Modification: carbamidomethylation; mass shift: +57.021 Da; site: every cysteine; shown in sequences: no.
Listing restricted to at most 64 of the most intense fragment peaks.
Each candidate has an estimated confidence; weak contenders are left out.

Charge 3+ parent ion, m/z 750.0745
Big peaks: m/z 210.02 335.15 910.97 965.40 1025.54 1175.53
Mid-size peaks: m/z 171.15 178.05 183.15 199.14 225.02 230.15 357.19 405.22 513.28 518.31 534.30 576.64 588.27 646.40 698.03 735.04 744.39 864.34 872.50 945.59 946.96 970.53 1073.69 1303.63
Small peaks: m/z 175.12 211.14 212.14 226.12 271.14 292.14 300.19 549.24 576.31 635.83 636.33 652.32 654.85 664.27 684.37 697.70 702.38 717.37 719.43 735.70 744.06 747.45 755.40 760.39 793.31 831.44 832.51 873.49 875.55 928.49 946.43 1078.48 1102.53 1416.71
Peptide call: VVTKPGHIIKPITAEDVDCR
How sure: 0.99
PTMs: only the fixed ones | Elemental formula: C98H166N28O30S | Calculated monoisotopic mass: 2247.2045 Da | Cleavages seen: 15 of 19 | Protein: U3 small nucleolar RNA-associated protein 14 homolog A (Utp14a, Q640M1) | Location: 718-737 | Taxon: Mus musculus | Order not fixed by the main ion series: P5-H7, V17-D18
Peak identities:
y1 175.12
y2 335.15
y4 549.24
y5 664.27
y6 793.31
y7 864.34
y8 965.40
y9 1078.48
y10 1175.53
y10++ 588.27
y11 1303.63
y11++ 652.32
y12 1416.71
y16++ 910.97
y18++ 1025.54
b2 199.14
b3 300.19
b7 719.43
b8 832.51
b9 945.59
b10 1073.69
b7-NH3 702.38
a2 171.15
prec-H2O+++ 744.06
prec-NH3+++ 744.39
int. PI-CO 183.15
int. PI 211.14
int. TK-H2O 212.14
int. TK 230.15
int. PGH 292.14
int. PGHI 405.22
int. PGHII 518.31
int. PGHIIK 646.40

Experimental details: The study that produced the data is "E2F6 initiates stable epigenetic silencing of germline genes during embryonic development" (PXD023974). The analysed material came from Mus musculus. Experimental condition: strain: E14TG2a embryonic stem cells; material: nuclear extract; genotype: control (no tagged E2F6); treatment: anti-HA immunoprecipitation. The mass spectrometer was Q Exactive Plus.